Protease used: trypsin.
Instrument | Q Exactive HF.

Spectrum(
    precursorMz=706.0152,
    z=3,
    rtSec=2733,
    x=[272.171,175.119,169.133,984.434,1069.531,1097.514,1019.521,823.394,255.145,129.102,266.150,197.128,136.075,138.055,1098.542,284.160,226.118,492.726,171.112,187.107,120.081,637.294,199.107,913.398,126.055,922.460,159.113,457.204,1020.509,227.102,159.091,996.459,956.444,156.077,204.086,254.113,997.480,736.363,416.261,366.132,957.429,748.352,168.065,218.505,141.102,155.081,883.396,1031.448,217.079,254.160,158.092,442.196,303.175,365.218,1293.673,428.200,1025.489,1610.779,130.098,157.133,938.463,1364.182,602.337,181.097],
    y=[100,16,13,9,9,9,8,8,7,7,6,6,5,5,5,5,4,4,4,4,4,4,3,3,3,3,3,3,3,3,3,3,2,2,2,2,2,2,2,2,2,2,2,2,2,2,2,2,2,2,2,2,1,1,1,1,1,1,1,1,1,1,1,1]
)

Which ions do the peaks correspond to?
- y1, 175.12
- y2, 272.17
- y5, 637.29
- y6, 736.36
- y7, 823.39
- y8, 922.46
- y9, 1019.52
- b2, 199.11
- b4, 442.20
- b8, 913.40
- b8^2, 457.20
- b9, 984.43
- b9^2, 492.73
- b10, 1097.51
- y1-NH3, 158.09
- y2-H2O, 254.16
- y2-NH3, 255.15
- b2-H2O, 181.10
- a2, 171.11
- a9, 956.44
- a10, 1069.53
- int(VS-CO), 159.11
- int(PV-CO), 169.13
- int(VS), 187.11
- int(PV), 197.13
- int(PE), 227.10
- int(PVS-H2O), 266.15
- int(PVS), 284.16
- int(SYD), 366.13
- immonium Y, 136.08

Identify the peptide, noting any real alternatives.
  TPENEARDAIPVSVSYDPR: 99%

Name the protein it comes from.
Allergen Asp f 15 (AFUA_2G12630, O60022, Aspergillus fumigatus), residues 22 to 40.

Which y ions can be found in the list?
y1, y2, y5, y6, y7, y8 and y9.

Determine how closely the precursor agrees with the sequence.
m/z calculated: 706.0150. Resulting error: +0.2 ppm.